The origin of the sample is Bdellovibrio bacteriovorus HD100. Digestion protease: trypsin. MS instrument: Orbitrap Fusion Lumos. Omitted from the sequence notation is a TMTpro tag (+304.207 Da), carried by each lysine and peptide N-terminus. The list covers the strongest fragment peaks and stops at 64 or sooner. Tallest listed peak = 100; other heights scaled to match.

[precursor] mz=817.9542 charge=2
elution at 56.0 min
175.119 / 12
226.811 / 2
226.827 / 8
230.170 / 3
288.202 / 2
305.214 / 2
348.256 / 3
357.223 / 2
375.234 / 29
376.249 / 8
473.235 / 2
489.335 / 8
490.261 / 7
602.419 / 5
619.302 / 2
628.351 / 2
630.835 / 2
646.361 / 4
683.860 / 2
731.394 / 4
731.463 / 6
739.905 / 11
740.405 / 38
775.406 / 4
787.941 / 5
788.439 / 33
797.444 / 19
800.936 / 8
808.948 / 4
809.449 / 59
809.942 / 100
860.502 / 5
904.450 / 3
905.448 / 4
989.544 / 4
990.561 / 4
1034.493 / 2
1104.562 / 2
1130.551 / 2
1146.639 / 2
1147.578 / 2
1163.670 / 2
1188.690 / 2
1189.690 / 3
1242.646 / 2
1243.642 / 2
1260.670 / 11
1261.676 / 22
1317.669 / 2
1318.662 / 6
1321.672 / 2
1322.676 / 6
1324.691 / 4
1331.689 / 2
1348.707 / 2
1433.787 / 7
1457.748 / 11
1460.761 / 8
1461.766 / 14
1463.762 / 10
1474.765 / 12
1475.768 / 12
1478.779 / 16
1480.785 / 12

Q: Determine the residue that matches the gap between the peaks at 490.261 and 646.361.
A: That is a gap of 156.100, so it matches arginine (R) (residue mass 156.101).

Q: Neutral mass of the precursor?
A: Take the m/z, subtract 1.00728, multiply what remains by 2, and you get 1633.894 Da.

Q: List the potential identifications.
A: {"ALLEEERDSLR": 0.99}

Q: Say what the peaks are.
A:
175.119 → y1
288.202 → y2
375.234 → y3
490.261 → y4
646.361 → y5
775.406 → y6
904.450 → y7
376.249 → b1
489.335 → b2
602.419 → b3
731.463 → b4
860.502 → b5
989.544 → b6
1260.670 → b8
630.835 → b8^2
357.223 → y3-H2O
473.235 → y4-NH3
628.351 → y5-H2O
1243.642 → b8-NH3
348.256 → a1
808.948 → parent-H2O^2
305.214 → intact tag

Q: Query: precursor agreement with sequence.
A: The mass error is -1.3 ppm, as the calculated m/z is 817.9553.

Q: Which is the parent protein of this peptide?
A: Small ribosomal subunit protein bS1 (rpsA, Q6MP05), residues 205 to 215.

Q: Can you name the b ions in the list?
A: b1, b2, b3, b4, b5, b6 and b8.